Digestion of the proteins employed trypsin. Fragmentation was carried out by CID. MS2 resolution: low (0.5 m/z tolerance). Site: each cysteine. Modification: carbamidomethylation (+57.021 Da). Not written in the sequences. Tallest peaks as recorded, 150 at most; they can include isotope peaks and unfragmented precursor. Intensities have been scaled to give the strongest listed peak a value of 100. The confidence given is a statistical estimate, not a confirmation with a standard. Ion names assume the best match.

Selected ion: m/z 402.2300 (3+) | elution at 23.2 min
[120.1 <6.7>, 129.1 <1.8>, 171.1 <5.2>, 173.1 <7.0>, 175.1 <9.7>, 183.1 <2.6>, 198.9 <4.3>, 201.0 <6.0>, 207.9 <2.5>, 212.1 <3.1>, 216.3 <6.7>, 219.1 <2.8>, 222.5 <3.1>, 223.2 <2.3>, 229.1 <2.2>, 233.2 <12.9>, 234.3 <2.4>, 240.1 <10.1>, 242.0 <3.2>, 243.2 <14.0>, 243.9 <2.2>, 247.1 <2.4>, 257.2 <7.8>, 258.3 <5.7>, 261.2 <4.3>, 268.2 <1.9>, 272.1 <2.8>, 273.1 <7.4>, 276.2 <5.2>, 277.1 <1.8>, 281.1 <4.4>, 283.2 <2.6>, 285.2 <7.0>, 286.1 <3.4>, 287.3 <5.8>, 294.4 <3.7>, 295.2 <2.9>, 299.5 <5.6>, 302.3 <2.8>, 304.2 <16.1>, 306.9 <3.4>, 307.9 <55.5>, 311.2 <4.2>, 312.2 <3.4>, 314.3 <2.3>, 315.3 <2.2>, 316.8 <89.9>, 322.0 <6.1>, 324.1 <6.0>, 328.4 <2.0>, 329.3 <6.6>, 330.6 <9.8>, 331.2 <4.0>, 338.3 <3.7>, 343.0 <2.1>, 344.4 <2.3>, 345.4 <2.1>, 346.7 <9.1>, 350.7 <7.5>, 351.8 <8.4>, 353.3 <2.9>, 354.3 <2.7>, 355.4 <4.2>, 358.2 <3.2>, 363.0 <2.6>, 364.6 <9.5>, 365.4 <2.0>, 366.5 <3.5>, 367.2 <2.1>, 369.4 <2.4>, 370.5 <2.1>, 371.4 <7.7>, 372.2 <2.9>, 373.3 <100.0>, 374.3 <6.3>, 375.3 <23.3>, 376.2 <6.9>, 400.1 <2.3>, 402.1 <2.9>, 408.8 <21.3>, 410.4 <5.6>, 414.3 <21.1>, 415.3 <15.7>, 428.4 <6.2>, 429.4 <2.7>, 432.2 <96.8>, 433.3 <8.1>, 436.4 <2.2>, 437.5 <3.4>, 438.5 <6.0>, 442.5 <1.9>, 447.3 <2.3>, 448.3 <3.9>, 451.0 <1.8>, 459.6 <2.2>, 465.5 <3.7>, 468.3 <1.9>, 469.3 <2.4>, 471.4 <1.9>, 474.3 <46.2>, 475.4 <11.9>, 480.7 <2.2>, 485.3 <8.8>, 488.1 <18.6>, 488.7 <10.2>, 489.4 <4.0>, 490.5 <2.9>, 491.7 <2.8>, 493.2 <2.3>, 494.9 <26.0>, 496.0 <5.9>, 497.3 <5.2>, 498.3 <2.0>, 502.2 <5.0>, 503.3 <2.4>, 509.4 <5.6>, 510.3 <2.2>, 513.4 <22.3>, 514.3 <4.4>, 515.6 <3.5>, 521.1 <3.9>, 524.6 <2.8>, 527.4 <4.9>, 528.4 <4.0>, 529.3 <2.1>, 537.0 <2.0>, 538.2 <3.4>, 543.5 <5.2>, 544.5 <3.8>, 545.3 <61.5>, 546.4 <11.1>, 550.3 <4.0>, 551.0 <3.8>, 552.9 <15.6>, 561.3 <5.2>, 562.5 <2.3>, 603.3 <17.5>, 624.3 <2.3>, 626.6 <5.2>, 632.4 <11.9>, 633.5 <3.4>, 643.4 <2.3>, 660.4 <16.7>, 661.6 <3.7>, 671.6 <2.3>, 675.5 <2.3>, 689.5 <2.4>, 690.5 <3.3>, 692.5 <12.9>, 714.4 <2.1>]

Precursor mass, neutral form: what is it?
1203.668 Da, which is the difference m/z − 1.00728 multiplied by 3.

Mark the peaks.
y(3) (432.2), y(4) (545.3), b(4) (513.4), b(3) (414.3), b(5) (660.4), y(2) (304.2), y(5) (692.5), y(4) 13C (546.4), b(5)²⁺ (330.6), y(1) (175.1), y(5)²⁺ (346.7), y(3) 13C (433.3), imm F (120.1), b(4) 13C (514.3)

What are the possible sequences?
1) RKEVFIQER	99%

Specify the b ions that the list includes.
b3, b4 and b5.

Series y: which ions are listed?
y1, y2, y3, y4 and y5.

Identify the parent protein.
Cortactin-binding protein 2 (Cttnbp2, B9EJA2, Mus musculus), residues 66 to 74 (other genes whose proteins hold it: 1).